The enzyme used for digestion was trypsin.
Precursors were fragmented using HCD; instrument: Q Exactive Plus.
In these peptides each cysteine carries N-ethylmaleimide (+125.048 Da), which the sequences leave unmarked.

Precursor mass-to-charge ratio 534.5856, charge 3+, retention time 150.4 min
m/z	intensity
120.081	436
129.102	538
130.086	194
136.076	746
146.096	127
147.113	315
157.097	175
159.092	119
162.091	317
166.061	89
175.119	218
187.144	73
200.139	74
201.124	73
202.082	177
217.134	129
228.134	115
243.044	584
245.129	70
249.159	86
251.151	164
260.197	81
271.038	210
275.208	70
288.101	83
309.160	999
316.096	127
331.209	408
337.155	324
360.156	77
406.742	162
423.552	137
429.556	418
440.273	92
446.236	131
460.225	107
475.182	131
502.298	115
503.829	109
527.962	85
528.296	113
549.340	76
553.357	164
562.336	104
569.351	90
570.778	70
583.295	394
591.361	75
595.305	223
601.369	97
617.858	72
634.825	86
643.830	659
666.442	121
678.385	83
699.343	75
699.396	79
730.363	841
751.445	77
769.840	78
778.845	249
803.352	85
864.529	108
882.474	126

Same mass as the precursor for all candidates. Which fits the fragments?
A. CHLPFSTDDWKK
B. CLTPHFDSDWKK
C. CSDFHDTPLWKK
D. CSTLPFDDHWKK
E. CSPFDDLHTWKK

Candidate E. Tally of matched b and y ions: 2 for A, 2 for B, 4 for C, 4 for D and 8 for E.

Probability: 0.99
Peak identities:
120.081: immonium F
129.102: y1-H2O+
130.086: y1-NH3+
147.113: y1+
159.092: immonium W
275.208: y2+
288.101: a2+
316.096: b2+
360.156: PFD internal
406.742: y6++
429.556: y10+++
475.182: PFDD internal
562.336: y4+
595.305: y9++
634.825: y10-H2O++
643.830: y10++
699.396: y5+